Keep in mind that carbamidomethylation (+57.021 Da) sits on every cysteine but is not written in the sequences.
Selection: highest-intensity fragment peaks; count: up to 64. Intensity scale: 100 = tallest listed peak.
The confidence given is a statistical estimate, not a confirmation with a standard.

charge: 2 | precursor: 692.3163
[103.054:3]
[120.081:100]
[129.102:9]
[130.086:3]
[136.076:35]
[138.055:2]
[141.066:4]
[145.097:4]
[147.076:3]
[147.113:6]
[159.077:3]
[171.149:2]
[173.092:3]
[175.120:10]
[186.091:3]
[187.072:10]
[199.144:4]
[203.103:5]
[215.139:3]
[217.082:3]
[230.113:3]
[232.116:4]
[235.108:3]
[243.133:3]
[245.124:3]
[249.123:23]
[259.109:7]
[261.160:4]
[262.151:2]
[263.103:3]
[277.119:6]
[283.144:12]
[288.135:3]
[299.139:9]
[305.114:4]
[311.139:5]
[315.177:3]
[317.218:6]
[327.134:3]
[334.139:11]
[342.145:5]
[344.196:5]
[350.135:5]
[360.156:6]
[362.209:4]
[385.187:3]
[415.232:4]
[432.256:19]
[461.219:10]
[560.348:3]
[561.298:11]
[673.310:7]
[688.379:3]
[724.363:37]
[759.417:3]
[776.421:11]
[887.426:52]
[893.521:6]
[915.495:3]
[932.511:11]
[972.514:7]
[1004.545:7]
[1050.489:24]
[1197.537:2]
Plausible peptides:
#1 ADFYYYEGLSR (confident, 99%)
Modifications: none | Precursor error: +2.7 ppm | Protein match: Methyl-accepting chemotaxis protein (TPE_1170, S5ZU28) | Precursor neutral mass: 1382.618 Da
Fragment assignments: imm(F) (120.081) | imm(Y) (136.076) | a2 (159.077) | y1 (175.120) | b2 (187.072) | internal-DF-28 (235.108) | y2-17 (245.124) | y2 (262.151) | internal-DF (263.103) | internal-FY-28 (283.144) | internal-YY-28 (299.139) | internal-FY (311.139) | internal-YY (327.134) | b3 (334.139) | internal-YEG (350.135) | y4-17 (415.232) | y4 (432.256) | y5 (561.298) | y6 (724.363) | y7 (887.426) | y8 (1050.489)

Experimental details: The sample: organism: Treponema pedis; material: cell pellet. Proteins were digested with trypsin. These spectra were measured on Q Exactive.